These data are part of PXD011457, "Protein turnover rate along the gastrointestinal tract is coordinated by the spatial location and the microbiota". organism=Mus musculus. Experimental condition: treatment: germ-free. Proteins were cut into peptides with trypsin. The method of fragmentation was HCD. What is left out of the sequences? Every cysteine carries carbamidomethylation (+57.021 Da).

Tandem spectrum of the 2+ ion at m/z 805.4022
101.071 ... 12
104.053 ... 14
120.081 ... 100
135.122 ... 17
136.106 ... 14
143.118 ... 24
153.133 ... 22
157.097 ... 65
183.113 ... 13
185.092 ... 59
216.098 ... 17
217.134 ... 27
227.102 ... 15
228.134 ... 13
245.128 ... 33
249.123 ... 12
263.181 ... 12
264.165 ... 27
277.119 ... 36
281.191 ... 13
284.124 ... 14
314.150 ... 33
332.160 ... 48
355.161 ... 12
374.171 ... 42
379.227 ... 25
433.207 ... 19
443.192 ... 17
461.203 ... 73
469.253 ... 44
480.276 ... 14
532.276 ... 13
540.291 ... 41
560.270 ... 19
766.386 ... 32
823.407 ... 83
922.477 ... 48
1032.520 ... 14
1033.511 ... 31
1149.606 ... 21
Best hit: SPFEVQVGPEAGMQK[+6.0201] [confident, 99%]
Modifications: a heavy SILAC label on K15 | Calculated mass: 1608.7913 Da | Cleavages seen: 11 of 14
Peak labels: 101.071 = immonium Q, 104.053 = immonium M, 120.081 = immonium F, 135.122 = y1-H2O, 136.106 = y1-NH3, 153.133 = y1, 157.097 = a2, 185.092 = b2, 217.134 = internal-PF-CO, 227.102 = internal-PE, 228.134 = internal-VQ, 245.128 = internal-PF, 249.123 = internal-FE-CO, 263.181 = y2-H2O, 264.165 = y2-NH3, 277.119 = internal-FE, 281.191 = y2, 284.124 = internal-GPE, 314.150 = b3-H2O, 332.160 = b3, 355.161 = internal-GPEA, 374.171 = internal-PFE, 433.207 = a4, 443.192 = b4-H2O, 461.203 = b4, 469.253 = y4, 532.276 = a5, 540.291 = y5, 560.270 = b5, 766.386 = y7, 823.407 = y8, 922.477 = y9, 1032.520 = y10-H2O, 1033.511 = y10-NH3, 1149.606 = y11